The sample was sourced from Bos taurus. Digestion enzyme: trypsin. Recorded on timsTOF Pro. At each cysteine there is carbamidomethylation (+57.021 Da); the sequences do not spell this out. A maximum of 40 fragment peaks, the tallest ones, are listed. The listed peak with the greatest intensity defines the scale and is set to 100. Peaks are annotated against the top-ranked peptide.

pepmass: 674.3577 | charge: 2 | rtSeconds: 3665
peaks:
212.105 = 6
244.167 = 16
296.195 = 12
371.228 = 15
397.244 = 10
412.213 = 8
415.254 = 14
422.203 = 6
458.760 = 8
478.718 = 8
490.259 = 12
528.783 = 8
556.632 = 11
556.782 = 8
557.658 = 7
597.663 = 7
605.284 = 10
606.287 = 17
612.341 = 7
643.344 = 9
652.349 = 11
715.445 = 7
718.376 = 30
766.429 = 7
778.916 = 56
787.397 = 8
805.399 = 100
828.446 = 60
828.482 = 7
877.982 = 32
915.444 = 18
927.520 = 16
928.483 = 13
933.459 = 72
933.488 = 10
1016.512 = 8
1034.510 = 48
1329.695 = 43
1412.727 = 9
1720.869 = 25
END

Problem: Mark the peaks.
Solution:
- 490.26: y4
- 605.28: y5
- 718.38: y6
- 805.40: y7
- 933.46: y8
- 1034.51: y9
- 415.25: b4
- 787.40: y7-H2O
- 915.44: y8-H2O
- 296.20: b3-H2O
- 397.24: b4-H2O

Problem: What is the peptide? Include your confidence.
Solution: LSLTQSLDDVTR
Estimated confidence: confident, 99%